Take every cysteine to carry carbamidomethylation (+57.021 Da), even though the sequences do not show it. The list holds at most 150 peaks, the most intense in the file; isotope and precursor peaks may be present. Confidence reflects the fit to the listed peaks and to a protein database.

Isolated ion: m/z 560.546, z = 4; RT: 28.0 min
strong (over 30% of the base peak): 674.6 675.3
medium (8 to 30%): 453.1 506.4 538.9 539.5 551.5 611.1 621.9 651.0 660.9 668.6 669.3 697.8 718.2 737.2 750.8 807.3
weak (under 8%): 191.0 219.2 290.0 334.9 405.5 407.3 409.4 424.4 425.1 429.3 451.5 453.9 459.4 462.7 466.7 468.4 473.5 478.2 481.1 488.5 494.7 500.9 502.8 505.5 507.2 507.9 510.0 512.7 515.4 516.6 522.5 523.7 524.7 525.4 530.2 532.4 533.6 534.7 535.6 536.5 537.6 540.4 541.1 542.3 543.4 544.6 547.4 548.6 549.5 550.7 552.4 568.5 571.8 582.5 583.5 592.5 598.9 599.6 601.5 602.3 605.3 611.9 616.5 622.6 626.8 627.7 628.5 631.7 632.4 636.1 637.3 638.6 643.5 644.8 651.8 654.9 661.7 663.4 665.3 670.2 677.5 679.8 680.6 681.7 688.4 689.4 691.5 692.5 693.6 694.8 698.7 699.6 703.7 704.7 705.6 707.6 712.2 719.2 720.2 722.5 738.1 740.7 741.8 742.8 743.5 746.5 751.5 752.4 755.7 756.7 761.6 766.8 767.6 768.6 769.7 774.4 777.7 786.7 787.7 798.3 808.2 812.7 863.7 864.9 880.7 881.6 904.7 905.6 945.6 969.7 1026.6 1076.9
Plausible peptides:
* SMASHILNDGHPVLVYTRTK [99%]
Calculated mass: 2238.1579 Da; Intensity explained: 34%; Backbone bonds with an ion: 8 of 19; Organism: Bacillus subtilis; Neutral mass: 2238.155 Da; Order not shown by the fragments: S4-I6, N8-D9, G10-H11, P12-L14, V15-K20
Marked peaks: 538.9 -> y9^2, 636.1 -> y11^2, 750.8 -> y13^2, 807.3 -> y14^2, 651.0 -> y17^3, 674.6 -> y18^3, 718.2 -> y19^3, 582.5 -> b11^2, 737.2 -> b14^2, 191.0 -> a2, 621.9 -> b12-H2O^2 or y16^3, 668.6 -> y5 or y18-H2O^3

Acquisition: Sample source (organism): Bacillus subtilis subsp. subtilis str. 168. Experimental condition: strain: 168 trp+; material: cells (intracellular proteins); extract: Lys-C digest; method: LTQ Orbitrap Elite, CID. The experiment used CID for fragmentation. Fragment m/z values are accurate only to about 0.5.